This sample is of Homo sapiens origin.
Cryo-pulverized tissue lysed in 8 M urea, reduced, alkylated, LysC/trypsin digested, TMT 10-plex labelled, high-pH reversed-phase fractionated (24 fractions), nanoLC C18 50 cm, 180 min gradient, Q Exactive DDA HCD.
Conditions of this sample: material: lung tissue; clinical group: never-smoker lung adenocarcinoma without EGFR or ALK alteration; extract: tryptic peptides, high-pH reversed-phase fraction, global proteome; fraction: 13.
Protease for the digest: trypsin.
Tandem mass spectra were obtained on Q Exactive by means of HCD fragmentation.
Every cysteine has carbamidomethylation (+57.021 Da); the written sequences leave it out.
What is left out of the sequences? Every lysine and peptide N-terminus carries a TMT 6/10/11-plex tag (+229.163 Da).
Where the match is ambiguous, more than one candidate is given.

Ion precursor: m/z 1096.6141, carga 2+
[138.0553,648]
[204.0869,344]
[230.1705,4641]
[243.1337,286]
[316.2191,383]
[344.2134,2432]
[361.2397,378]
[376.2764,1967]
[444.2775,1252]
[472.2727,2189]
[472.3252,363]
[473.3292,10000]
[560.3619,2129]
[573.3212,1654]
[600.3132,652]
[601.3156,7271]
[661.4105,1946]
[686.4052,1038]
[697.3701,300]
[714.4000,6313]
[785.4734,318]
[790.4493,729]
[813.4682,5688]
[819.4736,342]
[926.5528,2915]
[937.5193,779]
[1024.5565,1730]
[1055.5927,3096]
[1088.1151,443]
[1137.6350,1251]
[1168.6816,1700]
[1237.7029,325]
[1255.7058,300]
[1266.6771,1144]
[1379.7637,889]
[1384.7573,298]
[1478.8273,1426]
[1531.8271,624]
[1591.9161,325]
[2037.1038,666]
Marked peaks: 376.2764 [y(1)]; 473.3292 [y(2)]; 560.3619 [y(3)]; 661.4105 [y(4)]; 790.4493 [y(5)]; 937.5193 [y(6)]; 1024.5565 [y(7)]; 1137.6350 [y(8)]; 1266.6771 [y(9)]; 1379.7637 [y(10)]; 1478.8273 [y(11)]; 1591.9161 [y(12)]; 344.2134 [b(1)]; 472.2727 [b(2)]; 601.3156 [b(3)]; 714.4000 [b(4)]; 813.4682 [b(5)]; 926.5528 [b(6)]; 1055.5927 [b(7)]; 1168.6816 [b(8)]; 1255.7058 [b(9)]; 1531.8271 [b(11)]; 697.3701 [b(4)-NH3]; 1237.7029 [b(9)-H2O]; 1384.7573 [b(10)-H2O]; 316.2191 [a(1)]; 444.2775 [a(2)]; 573.3212 [a(3)]; 686.4052 [a(4)]; 785.4734 [a(5)]; 243.1337 [internal-EI]; 230.1705 [intact tag]
Best hit: NQEIVIEISFETSPK, 99%
Molecular formula: C93[13C]8H164N20[15N]2O31
Precursor mass error: -0.2 ppm
Matched intensity: 95%
Bonds covered: 14 of 14
Protein: Leukotriene A-4 hydrolase (LTA4H, P09960)
Residues the ladder does not order: none